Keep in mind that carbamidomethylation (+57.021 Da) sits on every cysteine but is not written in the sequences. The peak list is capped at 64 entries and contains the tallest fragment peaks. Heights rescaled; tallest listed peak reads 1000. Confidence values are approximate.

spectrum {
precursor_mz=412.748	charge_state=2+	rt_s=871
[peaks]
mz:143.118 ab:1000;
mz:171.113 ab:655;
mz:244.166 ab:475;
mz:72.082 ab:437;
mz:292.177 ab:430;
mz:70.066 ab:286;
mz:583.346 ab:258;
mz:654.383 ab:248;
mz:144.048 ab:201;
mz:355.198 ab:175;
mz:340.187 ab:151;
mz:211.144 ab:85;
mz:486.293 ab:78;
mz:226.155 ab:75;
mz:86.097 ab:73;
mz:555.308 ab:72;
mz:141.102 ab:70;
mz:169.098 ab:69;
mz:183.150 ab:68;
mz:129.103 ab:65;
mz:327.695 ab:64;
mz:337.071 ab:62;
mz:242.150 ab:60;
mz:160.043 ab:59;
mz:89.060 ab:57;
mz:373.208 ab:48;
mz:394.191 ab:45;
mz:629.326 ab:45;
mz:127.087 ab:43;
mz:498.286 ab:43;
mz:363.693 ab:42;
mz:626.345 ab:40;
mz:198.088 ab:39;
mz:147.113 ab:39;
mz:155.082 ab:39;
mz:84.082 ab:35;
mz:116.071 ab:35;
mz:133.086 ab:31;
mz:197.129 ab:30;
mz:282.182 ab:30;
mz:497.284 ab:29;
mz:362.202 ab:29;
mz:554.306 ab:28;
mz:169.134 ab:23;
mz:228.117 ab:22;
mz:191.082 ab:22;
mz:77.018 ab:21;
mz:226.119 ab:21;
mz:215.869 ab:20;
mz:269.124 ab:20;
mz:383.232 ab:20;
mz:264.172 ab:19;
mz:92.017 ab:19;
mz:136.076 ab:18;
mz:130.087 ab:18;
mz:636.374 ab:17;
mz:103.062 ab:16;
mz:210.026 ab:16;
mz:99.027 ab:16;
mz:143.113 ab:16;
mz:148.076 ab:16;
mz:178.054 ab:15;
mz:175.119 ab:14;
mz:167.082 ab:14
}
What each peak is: 70.066 immonium P; 72.082 immonium V; 84.082 immonium K-17; 86.097 immonium L/I; 129.103 y_1-18; 130.087 y_1-17; 141.102 AP-28 internal; 143.118 a_2; 147.113 y_1; 169.098 AP internal; 171.113 b_2; 183.150 PI-28 internal; 211.144 PI internal; 226.155 y_2-18; 242.150 b_3; 244.166 y_2; 282.182 API internal; 292.177 y_5^2; 327.695 y_6^2; 340.187 PIE internal; 355.198 y_3-18; 373.208 y_3; 486.293 y_4; 583.346 y_5; 636.374 y_6-18; 654.383 y_6
Peptide call: AVAPIEPK
Chance of being right: 0.99
Could also be: nothing close
Molecular formula: C38H65N9O11
Calculated mass: 823.4804 Da
Explained intensity: 79%
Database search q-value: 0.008
Peptide ends: one end was not made by the enzyme
Residues the ladder does not order: A1-V2

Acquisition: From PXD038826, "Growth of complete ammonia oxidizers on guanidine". Sample: Candidatus Nitrospira inopinata. The peptides come from proteins digested with trypsin. Spectra were acquired by HCD fragmentation; the instrument was Q Exactive HF.